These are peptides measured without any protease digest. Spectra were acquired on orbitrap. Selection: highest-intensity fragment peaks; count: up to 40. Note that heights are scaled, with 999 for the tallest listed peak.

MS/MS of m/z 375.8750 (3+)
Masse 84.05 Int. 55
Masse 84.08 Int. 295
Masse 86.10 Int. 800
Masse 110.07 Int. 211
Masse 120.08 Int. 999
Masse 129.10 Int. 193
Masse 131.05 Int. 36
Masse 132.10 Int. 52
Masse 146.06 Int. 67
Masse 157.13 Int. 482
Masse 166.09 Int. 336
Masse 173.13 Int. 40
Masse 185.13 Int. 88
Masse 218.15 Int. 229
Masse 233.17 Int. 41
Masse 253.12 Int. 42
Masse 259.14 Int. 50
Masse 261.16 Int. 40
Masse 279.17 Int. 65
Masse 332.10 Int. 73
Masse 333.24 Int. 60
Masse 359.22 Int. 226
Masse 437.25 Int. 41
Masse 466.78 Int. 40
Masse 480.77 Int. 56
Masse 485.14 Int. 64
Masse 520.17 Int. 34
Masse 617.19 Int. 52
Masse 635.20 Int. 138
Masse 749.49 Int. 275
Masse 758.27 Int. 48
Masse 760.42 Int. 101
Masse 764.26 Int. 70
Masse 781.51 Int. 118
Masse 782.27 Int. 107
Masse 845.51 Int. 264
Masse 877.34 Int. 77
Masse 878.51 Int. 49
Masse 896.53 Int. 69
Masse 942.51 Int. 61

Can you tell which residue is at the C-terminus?
F, phenylalanine.

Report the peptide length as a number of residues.
Residue count: 9.

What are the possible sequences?
KM[Oxidation]LQRSISF
Assignment confidence: 0.99

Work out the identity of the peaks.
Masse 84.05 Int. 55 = Q-NH3 immonium
Masse 84.08 Int. 295 = K-NH3 immonium
Masse 86.10 Int. 800 = L/I immonium
Masse 110.07 Int. 211 = unknown
Masse 120.08 Int. 999 = F immonium
Masse 129.10 Int. 193 = unknown
Masse 131.05 Int. 36 = unknown
Masse 132.10 Int. 52 = unknown
Masse 146.06 Int. 67 = unknown
Masse 157.13 Int. 482 = unknown
Masse 166.09 Int. 336 = y1+
Masse 173.13 Int. 40 = unknown
Masse 185.13 Int. 88 = unknown
Masse 218.15 Int. 229 = unknown
Masse 233.17 Int. 41 = unknown
Masse 253.12 Int. 42 = y2+
Masse 259.14 Int. 50 = b4++
Masse 261.16 Int. 40 = unknown
Masse 279.17 Int. 65 = unknown
Masse 332.10 Int. 73 = unknown
Masse 333.24 Int. 60 = unknown
Masse 359.22 Int. 226 = unknown
Masse 437.25 Int. 41 = b7++
Masse 466.78 Int. 40 = unknown
Masse 480.77 Int. 56 = b8++
Masse 485.14 Int. 64 = unknown
Masse 520.17 Int. 34 = unknown
Masse 617.19 Int. 52 = unknown
Masse 635.20 Int. 138 = unknown
Masse 749.49 Int. 275 = unknown
Masse 758.27 Int. 48 = unknown
Masse 760.42 Int. 101 = b6+
Masse 764.26 Int. 70 = unknown
Masse 781.51 Int. 118 = unknown
Masse 782.27 Int. 107 = unknown
Masse 845.51 Int. 264 = unknown
Masse 877.34 Int. 77 = unknown
Masse 878.51 Int. 49 = unknown
Masse 896.53 Int. 69 = b8-CH4SO+
Masse 942.51 Int. 61 = b8-H2O+